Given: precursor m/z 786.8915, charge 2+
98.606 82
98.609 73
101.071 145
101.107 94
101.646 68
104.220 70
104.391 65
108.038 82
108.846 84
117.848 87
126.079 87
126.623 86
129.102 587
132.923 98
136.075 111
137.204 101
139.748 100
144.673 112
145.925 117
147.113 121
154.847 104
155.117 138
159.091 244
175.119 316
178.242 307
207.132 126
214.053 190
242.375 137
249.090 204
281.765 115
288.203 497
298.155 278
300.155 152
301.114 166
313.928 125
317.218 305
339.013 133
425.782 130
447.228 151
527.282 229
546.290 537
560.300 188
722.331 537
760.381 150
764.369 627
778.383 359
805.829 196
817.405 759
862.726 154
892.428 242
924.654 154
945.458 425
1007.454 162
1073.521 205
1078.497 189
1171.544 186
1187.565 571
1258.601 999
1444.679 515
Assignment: KWANQQGVDEEIR (secure, 99%)
Mods: none; Calculated mass: 1571.7692 Da; Mass error: -0.5 ppm; Share of listed intensity explained: 45%; Backbone bonds with an ion: 10 of 12; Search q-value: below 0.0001
Marked peaks: 175.12 = y1 +R, 288.20 = y2 +I, 546.29 = y4 +EE, 760.38 = y6 +VD, 817.41 = y7 +G, 945.46 = y8 +Q, 1073.52 = y9 +Q, 1187.57 = y10 +N, 1258.60 = y11 +A, 1444.68 = y12 +W, 298.16 = b2-NH3, 101.11 = a1, 778.38 = p-NH3^2, 101.07 = imm. Q, 159.09 = imm. W

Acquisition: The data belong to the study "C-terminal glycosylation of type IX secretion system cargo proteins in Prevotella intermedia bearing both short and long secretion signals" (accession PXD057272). Sample organism: Prevotella intermedia ATCC 25611 = DSM 20706. The sample: strain: ATCC 25611; medium: brain-heart infusion and tryptic soy broth with hemin, vitamin K and cysteine; time: 24 h growth. enzyme=trypsin. Recorded on Orbitrap Fusion Lumos.